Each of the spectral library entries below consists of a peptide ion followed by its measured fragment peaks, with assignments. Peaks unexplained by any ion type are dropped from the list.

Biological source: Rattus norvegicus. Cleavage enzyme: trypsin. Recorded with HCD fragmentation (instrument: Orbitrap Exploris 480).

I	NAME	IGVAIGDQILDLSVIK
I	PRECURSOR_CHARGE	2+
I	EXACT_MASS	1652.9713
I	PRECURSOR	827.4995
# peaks
129.102		14 [y1-H2O]
130.086		6 [y1-NH3]
143.118		5 [a2]
147.113		15 [y1]
157.134		10 [int. AI-CO]
171.113		15 [b2]
173.128		6 [int. LS-CO]
185.129		7 [int. AI]
199.181		6 [int. IL-CO]
201.124		8 [int. LS]
227.177		5 [int. IL]
228.134		19 [int. GVA]
242.151		7 [int. QI]
260.197		8 [y2]
270.181		29 [b3]
313.224		19 [a4]
341.219		48 [b4]
355.234		7 [int. QIL]
426.307		13 [a5]
446.299		10 [y4]
454.301		7 [b5]
559.381		9 [y5]
657.387		5 [y12++]
674.411		11 [y6]
787.495		19 [y7]
900.580		13 [y8]
1143.670		15 [y10]
1200.685		100 [y11]
1313.769		32 [y12]
1384.810		17 [y13]
P(correct): 99%